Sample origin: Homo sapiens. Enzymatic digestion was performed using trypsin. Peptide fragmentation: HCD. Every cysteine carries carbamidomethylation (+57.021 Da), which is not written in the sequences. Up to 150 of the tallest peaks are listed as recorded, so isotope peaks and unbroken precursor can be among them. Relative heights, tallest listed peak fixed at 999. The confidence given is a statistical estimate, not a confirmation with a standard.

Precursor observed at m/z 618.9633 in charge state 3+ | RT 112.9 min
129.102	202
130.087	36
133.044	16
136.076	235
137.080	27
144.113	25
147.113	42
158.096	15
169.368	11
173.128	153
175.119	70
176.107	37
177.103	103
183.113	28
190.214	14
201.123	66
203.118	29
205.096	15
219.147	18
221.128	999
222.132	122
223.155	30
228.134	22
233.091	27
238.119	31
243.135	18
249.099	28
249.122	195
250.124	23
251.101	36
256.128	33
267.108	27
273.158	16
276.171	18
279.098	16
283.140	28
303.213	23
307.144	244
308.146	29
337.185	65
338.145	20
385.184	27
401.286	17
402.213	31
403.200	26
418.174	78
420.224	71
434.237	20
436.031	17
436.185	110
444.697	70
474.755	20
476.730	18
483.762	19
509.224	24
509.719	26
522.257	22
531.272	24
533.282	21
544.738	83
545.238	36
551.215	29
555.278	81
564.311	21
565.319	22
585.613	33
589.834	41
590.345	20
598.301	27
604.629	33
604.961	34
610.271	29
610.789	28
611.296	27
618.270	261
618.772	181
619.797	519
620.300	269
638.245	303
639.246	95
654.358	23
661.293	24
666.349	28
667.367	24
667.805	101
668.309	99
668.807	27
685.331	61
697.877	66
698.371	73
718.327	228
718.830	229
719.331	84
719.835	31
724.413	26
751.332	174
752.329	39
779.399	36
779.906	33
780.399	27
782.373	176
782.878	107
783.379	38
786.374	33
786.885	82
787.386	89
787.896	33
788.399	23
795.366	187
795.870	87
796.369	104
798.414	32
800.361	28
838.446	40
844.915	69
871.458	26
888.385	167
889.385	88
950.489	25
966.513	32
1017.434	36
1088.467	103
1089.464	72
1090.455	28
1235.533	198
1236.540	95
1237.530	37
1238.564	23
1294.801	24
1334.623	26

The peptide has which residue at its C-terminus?
The residue is lysine (K).

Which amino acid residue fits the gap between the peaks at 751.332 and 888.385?
Subtraction gives 137.053, which matches the residue mass of histidine (H) (137.059).

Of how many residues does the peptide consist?
Peptide length = 15 residues.

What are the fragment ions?
y1 = 147.113 | y2 = 307.144 | y3 = 436.185 | y4 = 551.215 | y5 = 638.245 | y6 = 751.332 | y7 = 888.385 | y7++ = 444.697 | y8 = 1017.434 | y8++ = 509.224 | y9 = 1088.467 | y9++ = 544.738 | y10 = 1235.533 | y11 = 1334.623 | y11++ = 667.805 | y12++ = 718.327 | y13++ = 782.373 | b3 = 420.224 | b7 = 838.446 | y1-H2O = 129.102 | y1-NH3 = 130.087 | y3-H2O = 418.174 | y4-H2O++ = 267.108 | b3-H2O = 402.213 | b3-NH3 = 403.200 | internal-AEH = 338.145 | immonium C(cam) = 133.044 | y2 isotope = 308.146 | y9++ isotope = 545.238 | y5 isotope = 639.246 | y11++ isotope = 668.309 | y11++ 2nd isotope = 668.807 | y12++ isotope = 718.830 | y12++ 2nd isotope = 719.331 | y12++ 3rd isotope = 719.835 | y6 isotope = 752.329 | y13++ isotope = 782.878 | y13++ 2nd isotope = 783.379 | y7 isotope = 889.385 | y9 isotope = 1089.464 | y10 isotope = 1236.540

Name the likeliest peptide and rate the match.
[Carbamyl]-TFKTVFAEHISDECK (prob. 99%)

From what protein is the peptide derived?
Large ribosomal subunit protein uL3 (RPL3, P39023), residues 101 to 115.

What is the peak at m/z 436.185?
m/z 436.185 is assigned as y3, that is, the last 3 residues (ECK), charge 1+.

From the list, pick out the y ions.
y1, y2, y3, y4, y5, y6, y7, y8, y9, y10, y11, y12 and y13.

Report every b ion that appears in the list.
b3 and b7.